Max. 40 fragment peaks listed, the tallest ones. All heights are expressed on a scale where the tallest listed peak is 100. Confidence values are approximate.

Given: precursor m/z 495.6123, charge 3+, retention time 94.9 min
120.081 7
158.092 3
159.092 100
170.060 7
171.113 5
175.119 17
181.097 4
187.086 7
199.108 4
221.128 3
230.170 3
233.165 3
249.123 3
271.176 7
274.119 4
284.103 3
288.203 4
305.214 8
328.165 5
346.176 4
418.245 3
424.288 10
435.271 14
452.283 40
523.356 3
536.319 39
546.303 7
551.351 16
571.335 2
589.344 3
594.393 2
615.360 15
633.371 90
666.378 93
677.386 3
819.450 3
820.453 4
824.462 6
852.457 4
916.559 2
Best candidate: (tmtpro)-FVDWPTFLR 0.99
Mods: a TMTpro tag on the N-terminus; Elemental formula: C67[13C]7H106N14[15N]2O16; Error: +0.2 ppm; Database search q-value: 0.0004; Protein match: PHD finger protein 24 (Phf24, A0A8I6GMB9); Species: Rattus norvegicus; Neutral mass: 1483.815 Da
Labelled peaks: 175.12 y1, 288.20 y2, 435.27 y3, 536.32 y4, 633.37 y5, 819.45 y6, 452.28 b1, 551.35 b2, 666.38 b3, 852.46 b4, 158.09 y1-NH3, 271.18 y2-NH3, 418.25 y3-NH3, 615.36 y5-H2O, 424.29 a1, 523.36 a2, 824.46 a4, 171.11 internal PT-CO, 181.10 internal PT-H2O, 199.11 internal PT, 221.13 internal TF-CO, 249.12 internal TF, 328.17 internal PTF-H2O, 346.18 internal PTF, 120.08 Imm-F, 159.09 Imm-W, 305.21 cleaved tag

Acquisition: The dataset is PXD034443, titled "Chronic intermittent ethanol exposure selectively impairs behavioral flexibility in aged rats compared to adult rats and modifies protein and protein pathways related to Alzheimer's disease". The analysed material came from Rattus norvegicus. The sample: material: hippocampus; time: young adult (8 weeks old at start); tmt mix: ethanol gavage and water gavage rats; fraction: 20. Enzymatic digestion was performed using trypsin. Measurements were performed with Q Exactive HF as the instrument.